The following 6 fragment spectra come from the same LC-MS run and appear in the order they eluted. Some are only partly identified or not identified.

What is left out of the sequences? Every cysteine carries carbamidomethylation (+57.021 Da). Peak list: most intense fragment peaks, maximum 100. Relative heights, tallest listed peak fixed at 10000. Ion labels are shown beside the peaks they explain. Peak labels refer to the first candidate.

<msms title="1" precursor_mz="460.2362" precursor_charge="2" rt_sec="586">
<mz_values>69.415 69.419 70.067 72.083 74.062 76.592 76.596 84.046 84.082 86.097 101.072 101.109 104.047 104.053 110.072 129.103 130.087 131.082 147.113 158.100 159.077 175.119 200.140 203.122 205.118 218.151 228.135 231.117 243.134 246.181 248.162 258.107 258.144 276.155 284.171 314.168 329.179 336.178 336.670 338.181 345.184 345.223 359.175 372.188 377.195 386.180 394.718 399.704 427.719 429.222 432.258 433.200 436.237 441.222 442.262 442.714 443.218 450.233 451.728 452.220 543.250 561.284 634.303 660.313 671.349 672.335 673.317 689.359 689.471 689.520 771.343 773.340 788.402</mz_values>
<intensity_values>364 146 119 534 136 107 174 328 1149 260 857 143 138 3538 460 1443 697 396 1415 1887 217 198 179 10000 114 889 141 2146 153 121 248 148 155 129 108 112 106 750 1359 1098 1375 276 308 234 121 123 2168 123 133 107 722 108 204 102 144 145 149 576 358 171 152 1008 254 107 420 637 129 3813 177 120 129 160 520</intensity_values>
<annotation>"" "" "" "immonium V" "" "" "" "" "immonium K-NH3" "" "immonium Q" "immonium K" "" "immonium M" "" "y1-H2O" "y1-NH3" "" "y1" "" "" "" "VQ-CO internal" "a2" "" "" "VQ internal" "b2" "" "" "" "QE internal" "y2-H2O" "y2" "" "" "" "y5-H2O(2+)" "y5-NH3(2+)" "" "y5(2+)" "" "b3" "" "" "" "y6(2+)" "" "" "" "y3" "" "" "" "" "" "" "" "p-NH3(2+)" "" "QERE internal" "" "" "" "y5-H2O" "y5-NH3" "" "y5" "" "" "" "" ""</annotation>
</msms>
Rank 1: MVQEREK
Confidence: 99%
Elemental formula: C37H66N12O13S | Monoisotopic mass: 918.4593 Da

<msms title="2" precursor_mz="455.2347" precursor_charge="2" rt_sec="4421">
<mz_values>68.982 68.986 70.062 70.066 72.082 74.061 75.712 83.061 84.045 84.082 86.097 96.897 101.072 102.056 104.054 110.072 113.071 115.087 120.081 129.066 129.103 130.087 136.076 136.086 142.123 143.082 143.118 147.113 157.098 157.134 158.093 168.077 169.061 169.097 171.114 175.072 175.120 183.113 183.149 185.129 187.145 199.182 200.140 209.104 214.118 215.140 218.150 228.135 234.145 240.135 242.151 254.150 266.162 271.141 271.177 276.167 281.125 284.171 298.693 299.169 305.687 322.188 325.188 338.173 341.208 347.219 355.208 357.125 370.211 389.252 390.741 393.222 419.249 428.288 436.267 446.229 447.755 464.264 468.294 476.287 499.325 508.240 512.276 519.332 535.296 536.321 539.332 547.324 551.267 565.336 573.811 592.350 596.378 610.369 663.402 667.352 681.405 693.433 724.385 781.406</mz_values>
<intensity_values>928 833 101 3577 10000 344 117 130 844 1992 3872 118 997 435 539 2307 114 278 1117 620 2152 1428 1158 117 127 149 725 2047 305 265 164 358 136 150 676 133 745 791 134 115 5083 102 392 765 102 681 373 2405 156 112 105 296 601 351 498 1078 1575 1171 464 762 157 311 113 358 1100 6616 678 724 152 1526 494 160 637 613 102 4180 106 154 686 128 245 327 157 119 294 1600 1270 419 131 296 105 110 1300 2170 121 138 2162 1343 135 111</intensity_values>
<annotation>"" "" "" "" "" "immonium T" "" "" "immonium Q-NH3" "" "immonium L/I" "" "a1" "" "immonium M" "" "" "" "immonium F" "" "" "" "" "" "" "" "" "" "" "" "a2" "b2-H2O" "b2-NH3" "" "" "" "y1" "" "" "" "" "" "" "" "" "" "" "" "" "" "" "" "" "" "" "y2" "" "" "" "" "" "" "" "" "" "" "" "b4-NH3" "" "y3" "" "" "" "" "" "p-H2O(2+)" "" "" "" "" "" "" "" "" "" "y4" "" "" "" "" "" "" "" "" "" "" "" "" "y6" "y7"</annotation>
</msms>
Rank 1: QGGMFLTR
Confidence: 99%
Elemental formula: C39H64N12O11S | Monoisotopic mass: 908.4538 Da

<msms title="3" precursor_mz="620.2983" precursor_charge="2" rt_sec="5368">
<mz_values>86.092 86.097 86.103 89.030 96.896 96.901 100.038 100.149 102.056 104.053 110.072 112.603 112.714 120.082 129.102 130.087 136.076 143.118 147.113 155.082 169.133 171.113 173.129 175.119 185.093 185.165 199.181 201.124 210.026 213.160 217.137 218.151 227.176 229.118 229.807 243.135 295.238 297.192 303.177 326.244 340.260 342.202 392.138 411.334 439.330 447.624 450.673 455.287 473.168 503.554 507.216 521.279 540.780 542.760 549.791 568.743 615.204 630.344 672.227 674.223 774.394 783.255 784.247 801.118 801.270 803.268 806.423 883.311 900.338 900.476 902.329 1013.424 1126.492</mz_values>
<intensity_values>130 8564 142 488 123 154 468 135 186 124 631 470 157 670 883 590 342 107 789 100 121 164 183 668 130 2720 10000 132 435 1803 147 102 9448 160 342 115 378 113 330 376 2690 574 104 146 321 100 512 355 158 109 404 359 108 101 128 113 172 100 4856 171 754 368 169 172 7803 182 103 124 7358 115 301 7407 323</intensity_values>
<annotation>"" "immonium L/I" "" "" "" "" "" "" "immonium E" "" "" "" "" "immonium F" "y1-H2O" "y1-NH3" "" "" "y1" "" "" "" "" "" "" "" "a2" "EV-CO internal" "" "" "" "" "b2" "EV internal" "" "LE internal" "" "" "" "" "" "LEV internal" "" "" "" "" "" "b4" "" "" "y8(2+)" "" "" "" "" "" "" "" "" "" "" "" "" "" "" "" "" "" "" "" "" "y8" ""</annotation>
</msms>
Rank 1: ILEVSFCEDK
Confidence: 75%

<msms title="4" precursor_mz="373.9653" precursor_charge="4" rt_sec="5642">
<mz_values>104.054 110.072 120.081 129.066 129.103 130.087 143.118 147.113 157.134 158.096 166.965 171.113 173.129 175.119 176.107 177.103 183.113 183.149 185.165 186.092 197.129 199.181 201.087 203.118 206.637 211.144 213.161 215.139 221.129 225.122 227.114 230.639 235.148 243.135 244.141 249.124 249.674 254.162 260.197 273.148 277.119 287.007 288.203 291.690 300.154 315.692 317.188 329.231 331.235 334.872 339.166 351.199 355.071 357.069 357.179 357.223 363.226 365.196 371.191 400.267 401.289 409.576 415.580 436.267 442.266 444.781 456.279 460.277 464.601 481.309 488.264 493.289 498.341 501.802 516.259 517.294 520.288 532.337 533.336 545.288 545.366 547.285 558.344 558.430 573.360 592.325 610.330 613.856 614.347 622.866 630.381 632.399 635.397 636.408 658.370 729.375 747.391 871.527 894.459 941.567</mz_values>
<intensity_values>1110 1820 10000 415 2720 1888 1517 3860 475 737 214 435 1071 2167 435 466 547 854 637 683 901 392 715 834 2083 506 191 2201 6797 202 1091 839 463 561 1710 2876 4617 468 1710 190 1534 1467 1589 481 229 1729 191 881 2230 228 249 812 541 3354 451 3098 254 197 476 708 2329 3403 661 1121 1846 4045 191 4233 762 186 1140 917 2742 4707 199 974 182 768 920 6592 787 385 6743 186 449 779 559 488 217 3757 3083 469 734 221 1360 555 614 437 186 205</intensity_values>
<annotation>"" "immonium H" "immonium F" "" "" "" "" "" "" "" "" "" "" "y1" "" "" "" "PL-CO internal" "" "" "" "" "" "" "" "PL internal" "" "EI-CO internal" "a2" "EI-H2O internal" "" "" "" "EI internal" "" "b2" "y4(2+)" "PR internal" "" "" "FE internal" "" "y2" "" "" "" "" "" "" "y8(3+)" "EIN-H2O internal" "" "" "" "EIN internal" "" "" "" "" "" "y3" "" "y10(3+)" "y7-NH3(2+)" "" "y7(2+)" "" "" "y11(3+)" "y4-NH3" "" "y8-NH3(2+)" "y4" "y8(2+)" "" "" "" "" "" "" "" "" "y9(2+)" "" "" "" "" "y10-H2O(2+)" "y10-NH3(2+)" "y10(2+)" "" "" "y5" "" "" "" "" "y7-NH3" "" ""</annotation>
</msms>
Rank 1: TFEINPRHPLIR
Confidence: 99%
Elemental formula: C68H109N21O17 | Monoisotopic mass: 1491.8310 Da
Apparently also in the isolation window: SRLMGLEALK/3 at m/z 373.22, with y1 147.113, b2 244.141, y2 260.197, y3 331.235, b3 357.223, y4 460.277, b4 488.264, b5 545.288, y5 573.360, y6 630.381, b6 658.370

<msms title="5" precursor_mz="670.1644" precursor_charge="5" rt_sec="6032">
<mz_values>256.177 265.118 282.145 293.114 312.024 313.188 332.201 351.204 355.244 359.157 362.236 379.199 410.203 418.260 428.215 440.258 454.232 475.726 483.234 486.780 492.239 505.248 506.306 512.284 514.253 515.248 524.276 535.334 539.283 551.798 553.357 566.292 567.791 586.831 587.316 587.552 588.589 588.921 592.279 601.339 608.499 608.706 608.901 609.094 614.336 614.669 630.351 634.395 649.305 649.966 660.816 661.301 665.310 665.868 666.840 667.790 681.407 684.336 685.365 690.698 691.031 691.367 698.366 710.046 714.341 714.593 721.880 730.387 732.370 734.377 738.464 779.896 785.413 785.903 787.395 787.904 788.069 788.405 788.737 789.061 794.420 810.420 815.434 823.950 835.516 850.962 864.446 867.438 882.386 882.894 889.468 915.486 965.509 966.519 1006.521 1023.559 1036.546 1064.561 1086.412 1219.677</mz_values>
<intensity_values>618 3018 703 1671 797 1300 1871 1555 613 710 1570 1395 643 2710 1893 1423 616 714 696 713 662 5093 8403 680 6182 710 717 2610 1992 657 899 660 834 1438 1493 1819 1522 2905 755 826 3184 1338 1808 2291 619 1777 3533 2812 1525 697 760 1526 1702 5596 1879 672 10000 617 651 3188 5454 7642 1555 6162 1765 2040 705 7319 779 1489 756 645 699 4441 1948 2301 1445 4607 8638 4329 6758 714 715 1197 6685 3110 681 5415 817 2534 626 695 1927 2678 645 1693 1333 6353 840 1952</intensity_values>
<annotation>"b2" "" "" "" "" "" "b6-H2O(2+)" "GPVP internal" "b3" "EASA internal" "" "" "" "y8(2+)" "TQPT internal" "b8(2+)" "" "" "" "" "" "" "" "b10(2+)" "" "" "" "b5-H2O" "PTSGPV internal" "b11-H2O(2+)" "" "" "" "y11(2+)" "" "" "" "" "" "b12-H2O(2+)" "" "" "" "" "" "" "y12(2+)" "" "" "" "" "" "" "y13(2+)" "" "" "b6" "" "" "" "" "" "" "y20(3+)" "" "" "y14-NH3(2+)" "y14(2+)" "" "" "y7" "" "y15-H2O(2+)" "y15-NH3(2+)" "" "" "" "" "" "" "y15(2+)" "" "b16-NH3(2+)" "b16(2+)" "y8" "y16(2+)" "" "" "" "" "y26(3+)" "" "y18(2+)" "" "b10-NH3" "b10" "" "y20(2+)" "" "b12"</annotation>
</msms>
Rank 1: VRVPTQPTSGPVPTTQIQEASAEHPPAVAPRK
Confidence: 99%
Elemental formula: C146H240N44O46 | Monoisotopic mass: 3345.7793 Da

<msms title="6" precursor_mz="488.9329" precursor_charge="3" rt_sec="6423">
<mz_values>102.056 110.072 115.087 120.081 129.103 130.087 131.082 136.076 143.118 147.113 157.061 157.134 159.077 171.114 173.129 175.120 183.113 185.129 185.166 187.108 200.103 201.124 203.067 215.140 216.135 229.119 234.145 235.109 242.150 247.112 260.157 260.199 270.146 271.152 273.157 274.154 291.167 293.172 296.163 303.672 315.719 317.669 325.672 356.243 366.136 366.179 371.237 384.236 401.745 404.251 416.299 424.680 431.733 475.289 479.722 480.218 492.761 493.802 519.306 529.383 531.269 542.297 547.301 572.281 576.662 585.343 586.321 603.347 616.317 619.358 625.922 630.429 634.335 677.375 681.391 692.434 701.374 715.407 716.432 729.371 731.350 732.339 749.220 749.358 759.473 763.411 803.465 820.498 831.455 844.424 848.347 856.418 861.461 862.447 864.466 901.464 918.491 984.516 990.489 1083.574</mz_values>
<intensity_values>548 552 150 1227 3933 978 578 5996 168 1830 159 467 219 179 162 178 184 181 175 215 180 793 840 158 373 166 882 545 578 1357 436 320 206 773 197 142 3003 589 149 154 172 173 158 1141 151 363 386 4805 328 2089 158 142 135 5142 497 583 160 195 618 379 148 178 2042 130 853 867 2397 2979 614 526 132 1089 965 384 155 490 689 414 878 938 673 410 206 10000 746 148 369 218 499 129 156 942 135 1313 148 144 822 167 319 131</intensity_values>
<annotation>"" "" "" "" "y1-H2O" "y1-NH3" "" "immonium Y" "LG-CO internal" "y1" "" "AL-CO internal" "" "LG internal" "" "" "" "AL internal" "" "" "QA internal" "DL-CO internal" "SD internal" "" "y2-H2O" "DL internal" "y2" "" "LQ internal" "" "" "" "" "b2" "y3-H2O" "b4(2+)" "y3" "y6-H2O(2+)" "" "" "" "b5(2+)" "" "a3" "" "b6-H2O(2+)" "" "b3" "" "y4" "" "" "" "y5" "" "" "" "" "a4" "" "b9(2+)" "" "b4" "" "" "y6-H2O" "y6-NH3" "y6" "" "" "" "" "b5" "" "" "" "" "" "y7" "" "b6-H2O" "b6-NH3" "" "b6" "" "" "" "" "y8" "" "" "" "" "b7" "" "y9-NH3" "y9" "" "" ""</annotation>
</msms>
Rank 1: RNLYSDLQALGSK
Confidence: 99%
Elemental formula: C63H105N19O21 | Monoisotopic mass: 1463.7732 Da

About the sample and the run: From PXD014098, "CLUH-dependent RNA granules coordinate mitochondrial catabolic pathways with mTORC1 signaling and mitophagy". The sample under study is from Mus musculus. Recorded for this sample: material: primary hepatocytes; genotype: liver-specific Cluh knockout. The sample was digested using trypsin. The measurements used Q Exactive as the mass spectrometer and HCD for fragmentation.